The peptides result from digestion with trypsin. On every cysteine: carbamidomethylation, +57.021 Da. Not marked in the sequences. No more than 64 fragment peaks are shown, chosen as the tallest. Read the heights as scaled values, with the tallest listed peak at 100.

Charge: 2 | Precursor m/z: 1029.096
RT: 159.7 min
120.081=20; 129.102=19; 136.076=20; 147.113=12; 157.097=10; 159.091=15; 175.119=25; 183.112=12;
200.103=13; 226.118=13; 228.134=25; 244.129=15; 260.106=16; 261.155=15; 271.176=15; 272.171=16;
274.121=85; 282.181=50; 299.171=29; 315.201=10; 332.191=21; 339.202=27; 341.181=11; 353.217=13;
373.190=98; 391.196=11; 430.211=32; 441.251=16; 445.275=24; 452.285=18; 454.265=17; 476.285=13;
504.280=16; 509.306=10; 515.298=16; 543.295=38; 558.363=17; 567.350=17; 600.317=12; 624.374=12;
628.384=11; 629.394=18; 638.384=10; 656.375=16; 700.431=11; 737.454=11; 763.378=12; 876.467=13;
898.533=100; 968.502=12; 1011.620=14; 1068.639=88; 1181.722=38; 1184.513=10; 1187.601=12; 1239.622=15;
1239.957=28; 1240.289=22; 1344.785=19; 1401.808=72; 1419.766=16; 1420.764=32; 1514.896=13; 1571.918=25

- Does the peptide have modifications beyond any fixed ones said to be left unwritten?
  No, none.

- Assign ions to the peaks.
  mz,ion
147.113,y1 +K
261.155,y2 +N
332.191,y3 +A
445.275,y4 +L
558.363,y5 +L
629.394,y6 +A
700.431,y7 +A
898.533,y9 +PT
1011.620,y10 +L
1068.639,y11 +G
1181.722,y12 +I
1344.785,y13 +Y
1401.808,y14 +G
1514.896,y15 +L
1571.918,y16 +G
274.121,b2 +IC
373.190,b3 +V
543.295,b5 +IG
656.375,b6 +L
876.467,b8 +GY
129.102,y1-18
244.129,y2-17
515.298,a5
628.384,a6
228.134,internal GLG
260.106,internal CV
299.171,internal LAN
341.181,internal PTAA
391.196,internal GLGY
430.211,internal CVIG
454.265,internal PTAAL
567.350,internal PTAALL
136.076,Imm-Y

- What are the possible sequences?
  ICVIGLGYIGLPTAALLANK
Match confidence: high, 99%

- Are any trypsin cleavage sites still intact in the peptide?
  No site was missed.

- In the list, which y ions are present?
  y1, y2, y3, y4, y5, y6, y7, y9, y10, y11, y12, y13, y14, y15 and y16.